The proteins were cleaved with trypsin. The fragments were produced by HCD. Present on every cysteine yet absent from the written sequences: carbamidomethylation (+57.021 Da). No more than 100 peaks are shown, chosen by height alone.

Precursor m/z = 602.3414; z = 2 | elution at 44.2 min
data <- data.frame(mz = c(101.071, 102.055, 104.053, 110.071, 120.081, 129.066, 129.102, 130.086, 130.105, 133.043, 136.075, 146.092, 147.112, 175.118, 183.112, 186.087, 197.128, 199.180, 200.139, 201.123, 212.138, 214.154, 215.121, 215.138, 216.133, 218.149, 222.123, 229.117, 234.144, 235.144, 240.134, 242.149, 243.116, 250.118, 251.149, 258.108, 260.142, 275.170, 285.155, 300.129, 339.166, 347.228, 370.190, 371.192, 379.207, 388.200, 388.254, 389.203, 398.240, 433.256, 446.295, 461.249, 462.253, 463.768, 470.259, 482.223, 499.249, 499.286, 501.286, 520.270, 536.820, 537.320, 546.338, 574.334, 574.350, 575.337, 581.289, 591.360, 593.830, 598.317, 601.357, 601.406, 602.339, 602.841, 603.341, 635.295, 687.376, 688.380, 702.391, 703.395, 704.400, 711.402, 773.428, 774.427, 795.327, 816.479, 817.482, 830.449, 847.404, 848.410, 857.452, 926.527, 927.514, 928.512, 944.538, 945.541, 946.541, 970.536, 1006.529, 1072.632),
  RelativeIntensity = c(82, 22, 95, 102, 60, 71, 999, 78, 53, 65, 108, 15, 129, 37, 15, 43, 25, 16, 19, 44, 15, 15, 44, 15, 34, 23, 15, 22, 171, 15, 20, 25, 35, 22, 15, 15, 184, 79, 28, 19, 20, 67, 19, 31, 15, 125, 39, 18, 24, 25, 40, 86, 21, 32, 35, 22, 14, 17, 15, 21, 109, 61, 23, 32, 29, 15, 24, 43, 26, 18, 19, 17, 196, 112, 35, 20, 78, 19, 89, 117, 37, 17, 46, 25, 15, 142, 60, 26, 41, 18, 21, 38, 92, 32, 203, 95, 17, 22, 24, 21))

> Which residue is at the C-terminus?
That is lysine (K).

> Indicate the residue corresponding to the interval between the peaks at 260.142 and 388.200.
The difference is 128.058, which corresponds to glutamine (Q), residue mass 128.059.

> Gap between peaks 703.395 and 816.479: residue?
For a gap of 113.084, the match is leucine or isoleucine (L/I), with residue mass 113.084.

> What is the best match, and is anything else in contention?
#1 MKQLEQVLSK, probability 0.99

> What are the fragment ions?
147.112 -> y1 | 234.144 -> y2 | 347.228 -> y3 | 446.295 -> y4 | 574.350 -> y5 | 703.395 -> y6 | 816.479 -> y7 | 944.538 -> y8 | 1072.632 -> y9 | 536.820 -> y9++ | 260.142 -> b2 | 388.200 -> b3 | 501.286 -> b4 | 857.452 -> b7 | 970.536 -> b8 | 129.102 -> y1-H2O | 130.086 -> y1-NH3 | 216.133 -> y2-H2O | 926.527 -> y8-H2O | 927.514 -> y8-NH3 | 463.768 -> y8-H2O++ | 243.116 -> b2-NH3 | 370.190 -> b3-H2O | 593.830 -> p-NH3++ | 602.339 -> p++ | 371.192 -> int QLE | 470.259 -> int LEQV | 499.249 -> int QLEQ | 499.286 -> int KQLE | 101.071 -> imm. Q | 102.055 -> imm. E | 104.053 -> imm. M | 130.105 -> y1-H2O 13C | 389.203 -> b3 13C | 537.320 -> y9++ 13C | 602.841 -> p++ 13C | 603.341 -> p++ 13C2 | 704.400 -> y6 13C | 817.482 -> y7 13C | 928.512 -> y8-NH3 13C | 945.541 -> y8 13C | 946.541 -> y8 13C2

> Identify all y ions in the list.
y1, y2, y3, y4, y5, y6, y7, y8 and y9.

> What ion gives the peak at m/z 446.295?
The ion y4 accounts for m/z 446.295: the last 4 residues (VLSK), charge 1+.

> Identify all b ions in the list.
b2, b3, b4, b7 and b8.

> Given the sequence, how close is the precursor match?
Error in ppm: -0.9 (calculated m/z 602.3419).